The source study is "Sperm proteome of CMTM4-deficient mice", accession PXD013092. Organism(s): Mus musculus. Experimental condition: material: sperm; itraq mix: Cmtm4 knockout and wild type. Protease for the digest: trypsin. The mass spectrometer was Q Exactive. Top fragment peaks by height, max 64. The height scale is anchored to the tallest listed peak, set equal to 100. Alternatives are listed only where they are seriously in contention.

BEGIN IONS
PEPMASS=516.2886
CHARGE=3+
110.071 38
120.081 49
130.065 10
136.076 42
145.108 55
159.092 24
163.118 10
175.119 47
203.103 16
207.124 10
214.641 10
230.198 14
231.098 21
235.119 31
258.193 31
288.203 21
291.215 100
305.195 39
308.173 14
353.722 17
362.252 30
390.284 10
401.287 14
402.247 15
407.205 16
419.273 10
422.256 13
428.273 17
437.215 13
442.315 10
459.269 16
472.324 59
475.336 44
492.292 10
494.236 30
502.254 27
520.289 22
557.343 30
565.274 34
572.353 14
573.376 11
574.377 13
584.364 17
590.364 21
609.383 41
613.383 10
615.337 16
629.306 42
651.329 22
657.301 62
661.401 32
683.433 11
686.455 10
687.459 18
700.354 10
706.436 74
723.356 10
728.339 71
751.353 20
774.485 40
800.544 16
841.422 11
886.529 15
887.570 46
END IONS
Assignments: 291.215 -> y1+ +K(itraq4); 428.273 -> y2+ +H; 214.641 -> y2++; 584.364 -> y4+ +GV; 683.433 -> y5+ +V; 308.173 -> b1+ +(itraq4)-Y; 437.215 -> b2+ +E; 565.274 -> b3+ +Q; 751.353 -> b4+ +W; 723.356 -> a4+; 110.071 -> H immonium; 136.076 -> Y immonium; 159.092 -> W immonium; 145.108 -> intact tag
Peptide call: (itraq4)-YEQWIVGVHK(itraq4)
Chance of being right: 90%
Alternatives: none
PTMs: an iTRAQ 4-plex tag on the N-terminus and an iTRAQ 4-plex tag on K10
Elemental formula: C68[13C]6H111N17[15N]2O17
Calculated monoisotopic mass: 1545.8547 Da
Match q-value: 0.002
Species: Mus musculus
Precursor neutral mass: 1545.844 Da